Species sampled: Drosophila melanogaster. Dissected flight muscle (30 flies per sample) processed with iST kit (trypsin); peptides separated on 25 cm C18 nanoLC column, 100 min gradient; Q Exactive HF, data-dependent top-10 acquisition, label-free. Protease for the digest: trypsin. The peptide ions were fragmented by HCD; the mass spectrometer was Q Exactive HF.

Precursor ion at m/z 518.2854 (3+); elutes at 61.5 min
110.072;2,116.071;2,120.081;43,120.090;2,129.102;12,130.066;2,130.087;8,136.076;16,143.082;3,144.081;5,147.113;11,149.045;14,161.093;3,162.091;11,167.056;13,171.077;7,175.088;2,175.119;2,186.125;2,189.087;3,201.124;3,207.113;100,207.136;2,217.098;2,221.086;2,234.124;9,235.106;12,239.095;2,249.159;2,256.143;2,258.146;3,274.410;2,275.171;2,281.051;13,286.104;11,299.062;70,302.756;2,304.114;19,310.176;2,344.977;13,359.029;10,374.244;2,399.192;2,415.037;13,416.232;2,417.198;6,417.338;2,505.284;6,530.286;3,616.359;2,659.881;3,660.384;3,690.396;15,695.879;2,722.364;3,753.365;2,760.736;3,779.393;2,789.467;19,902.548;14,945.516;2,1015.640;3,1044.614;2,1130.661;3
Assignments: y1+ +K at 147.113, y2+ +Q at 275.171, y3+ +V at 374.244, y4+ +M at 505.284, y5+ +K[+57.0215] at 690.396, y6+ +V at 789.467, y7+ +L at 902.548, y8+ +L at 1015.640, y9+ +D at 1130.661, y10++ +T at 616.359, y11++ +S at 659.881, b2+ +SF at 235.106, y1-H2O+ at 129.102, y1-NH3+ at 130.087, y2-NH3+ at 258.146, b2-H2O+ at 217.098, a2+ at 207.113, int. ST-CO at 161.093, int. ST-H2O at 171.077, int. ST at 189.087, int. STD-H2O at 286.104, int. STD at 304.114, int. VK[+57.0215]M at 416.232, int. STDL at 417.198, immonium F at 120.081, y11++ isotope at 660.384
Top hit: SFSTDLLVK[+57.0215]MVQK
Assignment confidence: very likely
Precursor error: +0.8 ppm
Share of listed intensity explained: 56%
Bond coverage: 11 of 12
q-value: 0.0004
Neutral mass: 1551.834 Da
Residues the ladder does not order: S1-F2